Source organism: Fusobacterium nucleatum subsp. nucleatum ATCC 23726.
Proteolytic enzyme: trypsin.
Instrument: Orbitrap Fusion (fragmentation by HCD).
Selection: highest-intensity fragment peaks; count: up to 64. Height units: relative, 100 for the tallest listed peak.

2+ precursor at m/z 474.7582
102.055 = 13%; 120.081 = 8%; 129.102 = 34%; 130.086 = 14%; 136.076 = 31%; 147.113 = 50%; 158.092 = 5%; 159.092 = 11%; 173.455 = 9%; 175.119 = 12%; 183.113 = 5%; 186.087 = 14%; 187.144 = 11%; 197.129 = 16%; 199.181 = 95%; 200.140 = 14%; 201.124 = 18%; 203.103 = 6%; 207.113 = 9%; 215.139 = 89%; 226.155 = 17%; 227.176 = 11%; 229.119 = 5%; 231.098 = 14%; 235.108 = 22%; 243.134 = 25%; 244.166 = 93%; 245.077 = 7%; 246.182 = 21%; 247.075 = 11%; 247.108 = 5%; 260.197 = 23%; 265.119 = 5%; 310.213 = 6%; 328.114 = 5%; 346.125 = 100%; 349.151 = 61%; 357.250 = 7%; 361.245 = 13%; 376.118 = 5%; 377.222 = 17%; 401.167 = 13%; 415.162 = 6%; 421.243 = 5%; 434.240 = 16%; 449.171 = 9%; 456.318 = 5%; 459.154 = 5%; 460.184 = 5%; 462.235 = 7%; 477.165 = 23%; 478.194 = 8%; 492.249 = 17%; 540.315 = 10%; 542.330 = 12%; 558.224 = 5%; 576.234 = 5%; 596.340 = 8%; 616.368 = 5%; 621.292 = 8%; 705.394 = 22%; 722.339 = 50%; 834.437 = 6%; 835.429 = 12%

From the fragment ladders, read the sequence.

The precursor, m/z 474.7582 with charge state 2+, has neutral mass 947.502 Da.

In the y series, reading runs from the C-terminus and begins at water plus a proton (19.018):
y1 147.113: +128.095 = K
y2 246.182: +99.069 = V
y3 377.222: +131.040 = M
y4 492.249: +115.027 = D
y5 621.292: +129.043 = E
y6 722.339: +101.047 = T
y7 835.429: +113.090 = L/I
From the last y ion up to MH+: 113.08 = L/I

Spectrum assigned to LITEDMVK (calc. 947.500 Da). Caveat: nothing in these steps tells L from I.

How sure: secure, 99%
Ions assigned:
* 346.125 = internal TED
* 199.181 = a2
* 722.339 = y6
* 147.113 = y1
* 129.102 = y1-H2O
* 477.165 = internal TEDM
* 246.182 = y2
* 377.222 = y3
* 492.249 = y4
* 130.086 = y1-NH3
* 102.055 = Imm-E
* 835.429 = y7
* 227.176 = b2
* 621.292 = y5
* 310.213 = b3-H2O
* 328.114 = internal TED-H2O
* 376.118 = internal EDM
Looks chimeric with: LEYANIPK, charge 2, m/z 474.26; its peaks: b2 243.134, y2 244.166, y3 357.250, y5 542.330, y6 705.394, y7 834.437